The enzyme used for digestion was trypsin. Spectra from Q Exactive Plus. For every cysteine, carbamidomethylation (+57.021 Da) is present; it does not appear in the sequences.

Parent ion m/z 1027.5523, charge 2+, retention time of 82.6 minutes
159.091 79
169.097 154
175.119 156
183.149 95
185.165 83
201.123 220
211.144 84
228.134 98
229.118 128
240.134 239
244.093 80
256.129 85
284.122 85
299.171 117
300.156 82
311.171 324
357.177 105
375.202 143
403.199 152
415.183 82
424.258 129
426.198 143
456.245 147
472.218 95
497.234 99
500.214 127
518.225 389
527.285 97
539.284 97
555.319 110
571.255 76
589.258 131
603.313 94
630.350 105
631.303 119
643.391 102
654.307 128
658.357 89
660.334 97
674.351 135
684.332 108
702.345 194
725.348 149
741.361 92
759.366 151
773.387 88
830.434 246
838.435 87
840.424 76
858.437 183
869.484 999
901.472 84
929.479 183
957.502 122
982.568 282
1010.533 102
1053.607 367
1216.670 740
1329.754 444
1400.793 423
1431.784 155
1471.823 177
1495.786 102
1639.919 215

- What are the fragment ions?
  869.484 y_8 | 1216.670 y_11 | 1329.754 y_12 | 1400.793 y_13 | 1053.607 y_10 | 311.171 int(PAAA) | 982.568 y_9 | 240.134 int(PAA) | 201.123 a_2 | 1639.919 y_16 | 1471.823 y_14 | 175.119 y_1 | 169.097 int(PA) | 725.348 b_8 | 424.258 int(PAAAI) | 654.307 b_7 | 229.118 b_2 | 299.171 int(LAN) | 643.391 y_6 | 228.134 int(NL) | 183.149 int(IP-CO) | 838.435 b_9 | 284.122 int(ADP) | 211.144 int(IP) | 300.156 b_3 | 415.183 b_4

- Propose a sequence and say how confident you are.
  EVADPAAAIYAIPELANLGR (95%)

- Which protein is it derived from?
  Coatomer subunit gamma (PTTT1_LOCUS44944, A0A8J9SFI7), residues 1 to 20.